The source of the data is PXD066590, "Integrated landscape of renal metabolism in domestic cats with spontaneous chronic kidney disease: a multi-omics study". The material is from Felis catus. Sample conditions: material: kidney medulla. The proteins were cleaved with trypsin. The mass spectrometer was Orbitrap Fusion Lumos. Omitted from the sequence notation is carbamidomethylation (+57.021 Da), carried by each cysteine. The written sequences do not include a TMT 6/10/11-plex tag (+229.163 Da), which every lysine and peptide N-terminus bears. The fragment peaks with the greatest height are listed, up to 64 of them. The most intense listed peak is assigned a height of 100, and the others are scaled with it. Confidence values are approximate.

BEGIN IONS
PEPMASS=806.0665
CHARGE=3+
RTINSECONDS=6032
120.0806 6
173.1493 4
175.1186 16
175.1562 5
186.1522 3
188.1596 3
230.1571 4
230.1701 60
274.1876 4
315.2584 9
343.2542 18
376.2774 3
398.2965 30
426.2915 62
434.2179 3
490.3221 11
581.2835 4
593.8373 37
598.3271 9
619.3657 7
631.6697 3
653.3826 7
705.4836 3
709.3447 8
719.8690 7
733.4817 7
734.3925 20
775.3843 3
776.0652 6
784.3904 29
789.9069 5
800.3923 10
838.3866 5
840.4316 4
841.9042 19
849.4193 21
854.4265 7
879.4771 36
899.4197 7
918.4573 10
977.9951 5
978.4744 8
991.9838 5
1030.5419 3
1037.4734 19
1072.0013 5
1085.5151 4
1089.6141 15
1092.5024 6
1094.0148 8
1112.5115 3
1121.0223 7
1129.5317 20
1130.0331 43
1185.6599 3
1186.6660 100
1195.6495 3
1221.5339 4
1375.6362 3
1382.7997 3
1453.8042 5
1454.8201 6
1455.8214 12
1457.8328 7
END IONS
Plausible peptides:
1. LFEDDENEKEQFCVR (99%)
Mods: only the fixed ones | Elemental formula: C99[13C]8H164N24[15N]2O35S | Theoretical neutral mass: 2415.1782 Da | Precursor error: -0.2 ppm | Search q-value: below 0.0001 | Species: Felis catus | Order not fixed by the main ion series: none
Peak identities: {"120.08": "imm. F", "175.12": "y1", "230.17": "cleaved tag", "274.19": "y2", "315.26": "a1", "343.25": "b1", "434.22": "y3", "490.32": "b2", "581.28": "y4", "598.33": "y7++", "619.37": "b3", "709.34": "y5", "719.87": "y9++", "734.39": "b4", "775.38": "y10-H2O++", "784.39": "y10++", "789.91": "b9++", "800.39": "precursor-NH3+++", "838.39": "y6", "841.90": "y11++", "849.42": "b5", "854.43": "b10++", "899.42": "y12++", "918.46": "b11++", "991.98": "b12++", "1037.47": "y14++", "1072.00": "b13++", "1092.50": "b7", "1195.65": "y7"}